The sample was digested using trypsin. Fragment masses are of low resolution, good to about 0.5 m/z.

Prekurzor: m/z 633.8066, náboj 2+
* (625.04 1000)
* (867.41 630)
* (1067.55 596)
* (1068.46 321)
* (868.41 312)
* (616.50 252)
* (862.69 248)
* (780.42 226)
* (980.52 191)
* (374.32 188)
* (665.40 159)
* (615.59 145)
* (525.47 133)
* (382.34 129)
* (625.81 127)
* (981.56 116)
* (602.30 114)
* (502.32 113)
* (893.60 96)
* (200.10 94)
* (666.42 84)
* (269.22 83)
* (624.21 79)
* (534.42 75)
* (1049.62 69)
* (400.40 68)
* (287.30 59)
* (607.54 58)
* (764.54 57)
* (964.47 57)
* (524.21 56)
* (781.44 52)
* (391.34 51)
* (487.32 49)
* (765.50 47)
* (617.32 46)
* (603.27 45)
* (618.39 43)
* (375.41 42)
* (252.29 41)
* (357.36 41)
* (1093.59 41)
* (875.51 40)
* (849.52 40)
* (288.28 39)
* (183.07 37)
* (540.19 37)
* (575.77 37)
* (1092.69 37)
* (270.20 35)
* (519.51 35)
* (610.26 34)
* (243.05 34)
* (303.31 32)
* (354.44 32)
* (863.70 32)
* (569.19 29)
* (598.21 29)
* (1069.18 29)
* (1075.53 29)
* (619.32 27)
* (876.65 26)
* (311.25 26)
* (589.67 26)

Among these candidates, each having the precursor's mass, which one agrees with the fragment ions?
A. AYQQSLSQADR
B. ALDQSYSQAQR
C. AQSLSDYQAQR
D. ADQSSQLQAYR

Which one? C, AQSLSDYQAQR. Matched b and y fragment ions: 3 for A, 9 for B, 19 for C and 3 for D.

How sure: high
Peak assignments:
m/z 303.31: y2
m/z 374.32: y3
m/z 502.32: y4
m/z 665.40: y5
m/z 780.42: y6
m/z 867.41: y7
m/z 980.52: y8
m/z 1067.55: y9
m/z 534.42: y9++
m/z 200.10: b2
m/z 287.30: b3
m/z 400.40: b4
m/z 487.32: b5
m/z 602.30: b6
m/z 893.60: b8
m/z 964.47: b9
m/z 849.52: y7-H2O
m/z 1049.62: y9-H2O
m/z 525.47: y9-H2O++
m/z 183.07: b2-NH3
m/z 269.22: b3-H2O
m/z 382.34: b4-H2O
m/z 875.51: b8-H2O
m/z 1075.53: b10-NH3
m/z 625.04: precursor-H2O++
m/z 375.41: y3 isotope
m/z 603.27: b6 isotope
m/z 666.42: y5 isotope
m/z 781.44: y6 isotope
m/z 868.41: y7 isotope
m/z 876.65: b8-H2O isotope
m/z 981.56: y8 isotope
m/z 1068.46: y9 isotope